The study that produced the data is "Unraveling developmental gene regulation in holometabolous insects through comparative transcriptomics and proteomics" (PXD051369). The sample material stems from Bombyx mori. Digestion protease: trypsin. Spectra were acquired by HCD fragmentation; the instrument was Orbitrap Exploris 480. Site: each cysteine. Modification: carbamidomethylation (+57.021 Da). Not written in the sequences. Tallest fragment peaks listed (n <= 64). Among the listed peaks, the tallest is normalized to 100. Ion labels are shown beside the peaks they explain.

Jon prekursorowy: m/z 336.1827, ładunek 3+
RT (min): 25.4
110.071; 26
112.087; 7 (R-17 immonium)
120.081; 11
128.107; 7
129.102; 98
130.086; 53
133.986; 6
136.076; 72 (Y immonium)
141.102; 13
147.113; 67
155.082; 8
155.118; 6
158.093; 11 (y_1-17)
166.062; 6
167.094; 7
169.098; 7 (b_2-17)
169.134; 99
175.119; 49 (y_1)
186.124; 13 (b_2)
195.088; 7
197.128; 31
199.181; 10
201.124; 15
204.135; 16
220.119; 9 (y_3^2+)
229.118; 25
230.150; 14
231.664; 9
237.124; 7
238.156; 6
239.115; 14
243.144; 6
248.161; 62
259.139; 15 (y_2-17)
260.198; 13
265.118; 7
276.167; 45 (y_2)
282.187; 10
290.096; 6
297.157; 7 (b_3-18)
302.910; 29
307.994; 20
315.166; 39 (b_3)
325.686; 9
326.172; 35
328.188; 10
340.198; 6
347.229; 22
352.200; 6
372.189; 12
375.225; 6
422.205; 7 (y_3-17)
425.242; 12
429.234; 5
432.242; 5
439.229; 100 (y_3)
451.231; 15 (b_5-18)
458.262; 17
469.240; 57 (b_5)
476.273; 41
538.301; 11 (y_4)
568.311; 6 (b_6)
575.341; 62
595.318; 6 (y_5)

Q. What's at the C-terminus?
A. Residue: arginine (R).

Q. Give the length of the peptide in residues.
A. Residue count: 9.

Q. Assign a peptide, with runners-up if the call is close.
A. KGEPGVYTR
Estimated confidence: 99%

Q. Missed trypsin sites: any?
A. Uncut after K1; total 1.

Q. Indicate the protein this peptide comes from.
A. Serine protease nudel (692672, A0A8R2C6P3), residues 850 to 858 (shared; other genes: 1).

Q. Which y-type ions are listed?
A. y1, y2, y3, y4 and y5.